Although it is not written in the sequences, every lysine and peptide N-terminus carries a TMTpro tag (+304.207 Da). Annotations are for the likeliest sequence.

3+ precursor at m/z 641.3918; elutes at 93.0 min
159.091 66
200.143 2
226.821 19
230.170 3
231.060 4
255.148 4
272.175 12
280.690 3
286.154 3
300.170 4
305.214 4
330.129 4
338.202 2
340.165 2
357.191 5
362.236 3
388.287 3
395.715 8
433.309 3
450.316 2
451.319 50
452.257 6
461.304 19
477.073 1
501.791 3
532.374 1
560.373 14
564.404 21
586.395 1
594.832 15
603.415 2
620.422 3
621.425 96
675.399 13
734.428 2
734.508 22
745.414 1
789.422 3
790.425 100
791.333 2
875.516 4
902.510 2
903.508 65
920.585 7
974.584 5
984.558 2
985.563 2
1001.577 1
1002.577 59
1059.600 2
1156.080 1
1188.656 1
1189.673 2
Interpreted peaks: y1 +K 451.319, y2 +L 564.404, y3 +G 621.425, y4 +L 734.508, y5 +W 920.585, b1 +G 362.236, b2 +V 461.304, b3 +V 560.373, b4 +D 675.399, b5 +D 790.425, b6 +L 903.508, b7 +V 1002.577, b8 +W 1188.656, y3-H2O 603.415, b7-H2O 984.558, a2 433.309, a3 532.374, a6 875.516, a7 974.584, DD internal 231.060, WL-CO internal 272.175, VW internal 286.154, WL internal 300.170, VDD internal 330.129, WLG internal 357.191, imm W 159.091, whole tag 305.214, b7-H2O iso1 985.563
Proposed peptides: {"GVVDDLVWLGLK": "99%"}
Molecular formula: C78[13C]14H150N16[15N]4O23 | Calculated mass: 1921.1534 Da | Precursor error: +0.1 ppm | Share of listed intensity explained: 86% | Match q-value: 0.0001 | Protein: Glutamate--tRNA ligase (gltX, Q6MKR6) | Location: 62-73 | Precursor neutral mass: 1921.154 Da | Residues the ladder does not order: none

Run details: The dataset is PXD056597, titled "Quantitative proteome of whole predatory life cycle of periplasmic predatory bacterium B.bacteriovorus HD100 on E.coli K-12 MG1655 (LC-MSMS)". The sample derives from Bdellovibrio bacteriovorus HD100. Conditions of this sample: strain: HD100 and K-12 MG1655; material: cell pellet; genotype: wild type; medium: Ca/HEPES buffer. Protease: trypsin. Analysis was carried out on Orbitrap Fusion Lumos.